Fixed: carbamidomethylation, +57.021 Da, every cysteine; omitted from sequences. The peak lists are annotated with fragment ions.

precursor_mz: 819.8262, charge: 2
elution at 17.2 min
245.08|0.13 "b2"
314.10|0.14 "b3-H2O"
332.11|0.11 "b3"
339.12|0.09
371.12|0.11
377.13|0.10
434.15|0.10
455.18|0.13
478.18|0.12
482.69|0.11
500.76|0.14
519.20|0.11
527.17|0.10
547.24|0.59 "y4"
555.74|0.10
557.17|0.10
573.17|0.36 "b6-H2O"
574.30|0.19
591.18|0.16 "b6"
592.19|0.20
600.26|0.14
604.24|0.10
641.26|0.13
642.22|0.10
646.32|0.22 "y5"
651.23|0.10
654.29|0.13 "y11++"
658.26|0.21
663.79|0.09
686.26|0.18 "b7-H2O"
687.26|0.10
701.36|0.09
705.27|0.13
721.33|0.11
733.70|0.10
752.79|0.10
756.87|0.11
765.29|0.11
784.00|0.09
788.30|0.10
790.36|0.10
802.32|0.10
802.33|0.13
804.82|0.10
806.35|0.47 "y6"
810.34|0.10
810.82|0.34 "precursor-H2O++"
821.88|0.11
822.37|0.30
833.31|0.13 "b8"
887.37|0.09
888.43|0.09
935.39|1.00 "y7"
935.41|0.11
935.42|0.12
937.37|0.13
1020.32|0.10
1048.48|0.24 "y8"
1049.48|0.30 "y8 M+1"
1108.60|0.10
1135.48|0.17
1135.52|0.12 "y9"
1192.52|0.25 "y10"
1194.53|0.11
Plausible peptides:
  EDSDGSIECVNEER	confident
Modified residues: only the fixed ones
Elemental formula: C62H99N19O31S
Monoisotopic mass: 1637.6475 Da
Error: -5.9 ppm
Intensity explained: 47%
Bond coverage: 9 of 13
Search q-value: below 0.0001
Source protein: Integrin alpha-11 (ITGA11, Q9UKX5)
Order not shown by the fragments: E1-D2, N11-R14

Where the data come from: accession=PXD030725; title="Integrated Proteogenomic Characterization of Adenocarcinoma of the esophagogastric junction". The sample was obtained from Homo sapiens. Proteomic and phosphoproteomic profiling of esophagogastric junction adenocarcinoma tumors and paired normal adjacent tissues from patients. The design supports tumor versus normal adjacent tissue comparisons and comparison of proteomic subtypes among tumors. Recorded for this sample: material: esophagogastric junction tissue. Digestion protease: trypsin. Instrument used: autoflex.